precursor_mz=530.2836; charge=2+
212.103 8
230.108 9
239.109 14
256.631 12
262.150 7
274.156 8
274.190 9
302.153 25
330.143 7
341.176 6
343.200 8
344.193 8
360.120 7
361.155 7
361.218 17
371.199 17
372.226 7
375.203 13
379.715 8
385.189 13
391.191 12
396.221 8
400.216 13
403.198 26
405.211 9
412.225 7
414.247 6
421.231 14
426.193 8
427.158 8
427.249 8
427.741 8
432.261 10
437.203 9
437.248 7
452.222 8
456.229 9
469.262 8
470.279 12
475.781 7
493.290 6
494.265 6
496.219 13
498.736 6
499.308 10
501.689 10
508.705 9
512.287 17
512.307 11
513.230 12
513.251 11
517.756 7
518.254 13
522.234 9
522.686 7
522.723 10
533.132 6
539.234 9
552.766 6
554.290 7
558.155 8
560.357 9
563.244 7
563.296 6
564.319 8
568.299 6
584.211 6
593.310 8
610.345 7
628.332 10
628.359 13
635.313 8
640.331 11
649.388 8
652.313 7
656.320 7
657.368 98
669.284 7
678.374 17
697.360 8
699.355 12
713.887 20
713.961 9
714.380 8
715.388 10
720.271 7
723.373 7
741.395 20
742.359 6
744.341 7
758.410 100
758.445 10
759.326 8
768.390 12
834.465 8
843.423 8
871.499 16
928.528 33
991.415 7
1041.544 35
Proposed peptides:
1. MGLTQPAVSR	firm
Modified residues: none
Chemical formula: C44H78N14O14S
Cleavages seen: 7 of 9
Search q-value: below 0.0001
Organism: Caulobacter vibrioides
Neutral mass: 1058.553 Da
Residues the ladder does not order: Q5-P6, S9-R10
Fragment annotation: y(2) 262.150, a(3) 274.156, b(3) 302.153, internal-LTQ 343.200, y(3)-NH3 344.193, y(3) 361.218, y(7)-NH3^2+ 371.199, a(4) 375.203, y(7)^2+ 379.715, b(4)-H2O 385.189, internal-QPAV 396.221, internal-GLTQ 400.216, b(4) 403.198, y(4)-H2O 414.247, y(8)-H2O^2+ 427.249, y(8)-NH3^2+ 427.741, y(4) 432.261, y(5)-NH3 512.287, b(5)-H2O 513.251, y(6)-NH3 640.331, y(6) 657.368, b(7) 699.355, y(7)-NH3 741.395, y(7) 758.410, y(8) 871.499, y(9) 928.528

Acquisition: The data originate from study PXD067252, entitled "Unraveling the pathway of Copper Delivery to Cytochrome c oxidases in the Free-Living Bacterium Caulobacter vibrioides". Biological source: Caulobacter vibrioides NA1000. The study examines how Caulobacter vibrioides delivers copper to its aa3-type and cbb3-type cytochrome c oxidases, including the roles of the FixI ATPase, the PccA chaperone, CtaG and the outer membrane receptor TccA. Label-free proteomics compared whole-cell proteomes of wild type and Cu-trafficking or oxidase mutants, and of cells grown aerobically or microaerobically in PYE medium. Conditions of this sample: strain: NA1000; material: whole cells. The protein sample was treated with trypsin for digestion. Recorded on timsTOF Pro.